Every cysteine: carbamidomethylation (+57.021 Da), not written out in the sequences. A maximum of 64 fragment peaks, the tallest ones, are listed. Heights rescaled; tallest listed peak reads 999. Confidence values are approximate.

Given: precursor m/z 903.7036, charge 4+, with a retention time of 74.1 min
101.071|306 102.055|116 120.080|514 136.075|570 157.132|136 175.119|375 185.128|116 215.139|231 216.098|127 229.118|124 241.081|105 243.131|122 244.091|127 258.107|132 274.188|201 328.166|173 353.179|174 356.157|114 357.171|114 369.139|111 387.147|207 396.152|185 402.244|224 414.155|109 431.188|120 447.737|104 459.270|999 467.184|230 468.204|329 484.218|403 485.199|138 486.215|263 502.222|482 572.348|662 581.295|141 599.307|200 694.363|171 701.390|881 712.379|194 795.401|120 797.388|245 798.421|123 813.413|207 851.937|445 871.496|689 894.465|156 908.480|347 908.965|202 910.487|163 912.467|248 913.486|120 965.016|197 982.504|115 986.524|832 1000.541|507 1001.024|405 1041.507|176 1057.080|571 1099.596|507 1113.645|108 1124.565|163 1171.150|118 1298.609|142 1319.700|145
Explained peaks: 175.119 = y1 +R, 274.188 = y2 +V, 402.244 = y3 +Q, 459.270 = y4 +G, 572.348 = y5 +I, 701.390 = y6 +E, 871.496 = y8 +GL, 986.524 = y9 +D, 1099.596 = y10 +L, 1319.700 = y12 +GY, 216.098 = b2 +QS, 431.188 = b4 +QS, 502.222 = b5 +A, 813.413 = b8 +PLT, 912.467 = b9 +V, 1041.507 = b10 +E, 1298.609 = b12 +EQ, 414.155 = b4-NH3, 484.218 = b5-H2O, 485.199 = b5-NH3, 694.363 = b7-H2O, 795.401 = b8-H2O, 894.465 = b9-H2O, 101.071 = a1, 215.139 = int(LT), 229.118 = int(VE), 243.131 = int(LE), 258.107 = int(EQ), 369.139 = int(EEQ-H2O), 387.147 = int(EEQ), 486.215 = int(VEEQ), 102.055 = immonium E, 136.075 = immonium Y
Sequences that fit:
  QSQSAPLTVEEQIMTIYTGTNGYLDGLEIGQVR [99%]
Molecular formula: C156H251N41O55S; Precursor error: +0.8 ppm; Share of listed intensity explained: 60%; Cleavages seen: 17 of 32; Protein: ATP synthase subunit alpha, chloroplastic (atpA, P56757); Residues: 423-455; Protein's organism: Arabidopsis thaliana; Stretches of unproven order: Q1-S2, Q3-S4, P6-T8, E11-Q12, I13-N21, G22-Y23, G26-L27

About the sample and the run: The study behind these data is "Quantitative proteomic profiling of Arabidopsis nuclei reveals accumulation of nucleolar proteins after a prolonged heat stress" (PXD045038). Derived from Arabidopsis thaliana. The sample: strain: Col-0; material: seedling nuclei; time: 15-day-old seedlings; medium: MS medium with 1% sucrose; extract: nuclear protein extract. The protease used was trypsin. The instrument used was Q Exactive Plus.